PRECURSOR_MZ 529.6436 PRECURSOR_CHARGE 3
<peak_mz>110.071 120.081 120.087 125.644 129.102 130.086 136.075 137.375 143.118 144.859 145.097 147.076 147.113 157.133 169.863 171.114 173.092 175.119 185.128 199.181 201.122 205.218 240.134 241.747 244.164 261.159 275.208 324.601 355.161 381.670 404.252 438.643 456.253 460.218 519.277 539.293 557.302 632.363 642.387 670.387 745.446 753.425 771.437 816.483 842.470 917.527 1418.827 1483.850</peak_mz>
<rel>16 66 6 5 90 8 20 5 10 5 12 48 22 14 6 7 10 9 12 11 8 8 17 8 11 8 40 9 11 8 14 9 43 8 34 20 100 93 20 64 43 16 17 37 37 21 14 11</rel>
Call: [Carbamidomethyl]-RIETITALLDEKK (prob. 65%) or RIE[Carbamidomethyl]TITALLDEKK (prob. 10%)
Measured neutral mass: 1585.909 Da
Peak assignments (first sequence): b4 (557.302), y5 (632.363), y1-H2O (129.102), b5 (670.387), b3 (456.253), y6 (745.446), y2 (275.208), y7 (816.483), b7 (842.470), y4 (519.277), y1 (147.113), y8 (917.527), a5 (642.387), b4-H2O (539.293), b6 (771.437), b6-H2O (753.425), internal AL-CO (157.133), y3 (404.252), internal AL (185.128), internal TA-CO (145.097), internal TA (173.092), y1-NH3 (130.086)

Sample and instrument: Sample details: organism: Helicobacter pylori. Digestion enzyme: trypsin.